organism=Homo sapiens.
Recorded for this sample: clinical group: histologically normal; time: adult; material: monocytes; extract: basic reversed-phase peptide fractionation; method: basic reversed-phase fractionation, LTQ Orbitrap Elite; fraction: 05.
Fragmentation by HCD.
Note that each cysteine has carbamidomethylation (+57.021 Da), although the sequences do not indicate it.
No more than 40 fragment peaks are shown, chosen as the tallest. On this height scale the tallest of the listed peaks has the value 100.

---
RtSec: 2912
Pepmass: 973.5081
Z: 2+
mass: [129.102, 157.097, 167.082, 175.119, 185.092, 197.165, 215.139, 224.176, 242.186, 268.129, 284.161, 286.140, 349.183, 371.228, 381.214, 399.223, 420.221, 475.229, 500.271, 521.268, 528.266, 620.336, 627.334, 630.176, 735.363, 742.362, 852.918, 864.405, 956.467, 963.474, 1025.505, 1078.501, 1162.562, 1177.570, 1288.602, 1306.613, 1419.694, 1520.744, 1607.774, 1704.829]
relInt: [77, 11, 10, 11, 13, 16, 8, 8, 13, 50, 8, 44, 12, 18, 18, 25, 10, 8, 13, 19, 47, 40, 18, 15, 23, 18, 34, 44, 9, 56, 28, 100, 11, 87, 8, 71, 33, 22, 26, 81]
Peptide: KIPSTLEVDVEDVTASSR
Est. probability: 99%
Lower-ranked matches: nothing close
Elemental formula: C82H140N22O32; Precursor error: +0.6 ppm; Precursor neutral mass: 1945.002 Da
Assignments: 1078.501 (y10) | 1177.570 (y11) | 1704.829 (y16) | 1306.613 (y12) | 963.474 (y9) | 268.129 (internal-PST-H2O) | 528.266 (internal-PSTLE) | 286.140 (internal-PST) | 864.405 (y8) | 620.336 (y6) | 852.918 (y16^2) | 1419.694 (y13) | 1607.774 (y15) | 399.223 (internal-IPST) | 735.363 (y7) | 1520.744 (y14) | 521.268 (y5) | 627.334 (internal-PSTLEV) | 185.092 (internal-PS) | 242.186 (b2) | 349.183 (y3) | 175.119 (y1) | 157.097 (internal-PS-CO) | 420.221 (y4) | 167.082 (internal-PS-H2O) | 1288.602 (y12-H2O) | 224.176 (b2-H2O) | 215.139 (internal-TL)